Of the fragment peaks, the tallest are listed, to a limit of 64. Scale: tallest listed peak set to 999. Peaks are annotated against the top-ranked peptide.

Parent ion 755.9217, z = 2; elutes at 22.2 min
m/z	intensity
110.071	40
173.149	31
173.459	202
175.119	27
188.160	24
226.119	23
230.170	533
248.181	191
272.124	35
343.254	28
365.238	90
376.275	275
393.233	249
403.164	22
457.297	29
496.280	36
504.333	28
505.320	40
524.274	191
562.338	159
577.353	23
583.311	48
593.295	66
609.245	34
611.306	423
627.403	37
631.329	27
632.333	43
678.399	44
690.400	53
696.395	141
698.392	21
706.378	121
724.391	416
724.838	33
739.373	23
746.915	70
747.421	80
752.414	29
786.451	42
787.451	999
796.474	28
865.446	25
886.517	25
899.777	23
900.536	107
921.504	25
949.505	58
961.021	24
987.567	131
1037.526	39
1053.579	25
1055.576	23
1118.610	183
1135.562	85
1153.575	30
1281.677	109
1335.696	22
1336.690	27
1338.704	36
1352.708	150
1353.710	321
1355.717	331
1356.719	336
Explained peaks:
y1 +K(+229.16) 376.275
y2 +E 505.320
y3 +G 562.338
y4 +Q 690.400
y5 +P 787.451
y6 +L 900.536
y7 +S 987.567
y8 +M 1118.610
b1 +(+229.16)-Y 393.233
b2 +M 524.274
b3 +S 611.306
b4 +L 724.391
b6 +PQ 949.505
b8 +GE 1135.562
b3-H2O 593.295
b4-H2O 706.378
a1 365.238
a2 496.280
a3 583.311
a4 696.395
a6 921.504
parent-H2O²⁺ 746.915
internal PQ 226.119
intact tag 230.170
parent-H2O²⁺ 13C 747.421
Putative IDs: {"(+229.16)-YMSLPQGEK(+229.16)": "99%"}
Molecular formula: C62[13C]8H113N13[15N]2O19S | Monoisotopic mass: 1509.8267 Da | Precursor error: +1.4 ppm | Share of listed intensity explained: 64% | Cleavages seen: 8 of 8 | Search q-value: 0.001 | Source protein: Glutamine synthetase (GLUL, P15104) | Position in protein: 17-25 | Neutral mass: 1509.829 Da | Order taken from the database: none

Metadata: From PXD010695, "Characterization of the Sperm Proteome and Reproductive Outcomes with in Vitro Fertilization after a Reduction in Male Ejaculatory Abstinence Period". Taxonomy: Homo sapiens. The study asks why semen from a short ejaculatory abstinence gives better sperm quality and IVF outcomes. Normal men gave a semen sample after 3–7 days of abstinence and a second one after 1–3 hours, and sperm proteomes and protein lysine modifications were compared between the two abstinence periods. Recorded for this sample: material: sperm from semen; clinical group: normal. The peptides result from digestion with trypsin. Peptides were fragmented with HCD and the spectra were recorded on Orbitrap Fusion.